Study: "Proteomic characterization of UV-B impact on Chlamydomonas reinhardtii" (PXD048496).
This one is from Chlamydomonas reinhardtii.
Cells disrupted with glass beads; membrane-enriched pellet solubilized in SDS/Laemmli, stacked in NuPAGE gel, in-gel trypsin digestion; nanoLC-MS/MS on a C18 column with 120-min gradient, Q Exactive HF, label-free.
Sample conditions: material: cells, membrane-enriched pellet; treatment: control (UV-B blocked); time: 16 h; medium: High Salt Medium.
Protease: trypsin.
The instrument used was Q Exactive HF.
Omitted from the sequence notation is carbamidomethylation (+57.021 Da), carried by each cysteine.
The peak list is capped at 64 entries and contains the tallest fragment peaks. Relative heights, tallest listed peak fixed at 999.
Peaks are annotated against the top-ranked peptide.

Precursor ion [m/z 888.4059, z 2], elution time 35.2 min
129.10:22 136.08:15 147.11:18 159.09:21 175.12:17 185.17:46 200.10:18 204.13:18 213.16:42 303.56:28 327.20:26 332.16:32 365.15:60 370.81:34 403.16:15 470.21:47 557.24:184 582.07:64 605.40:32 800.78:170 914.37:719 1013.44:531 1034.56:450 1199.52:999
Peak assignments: 129.10 y1-H2O, 136.08 Y immonium, 147.11 y1, 159.09 W immonium, 185.17 a2, 213.16 b2, 327.20 b3, 365.15 internal-NSY, 470.21 y3, 557.24 y4, 914.37 y7, 1013.44 y8, 1199.52 y9
Rank 1: VLNSYWVNQDSCYK
Assignment confidence: firm, 99%
Mods: only the fixed ones
Formula: C79H114N20O25S
Mass error: -0.7 ppm
Matched intensity: 76%
Backbone bonds with an ion: 8 of 13
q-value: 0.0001
Protein match: Ribosomal protein L15 (CHLRE_02g091100v5, A0A2K3E189)
Protein's organism: Chlamydomonas reinhardtii
Order not shown by the fragments: V1-L2, S4-Y5, N8-D10, C12-Y13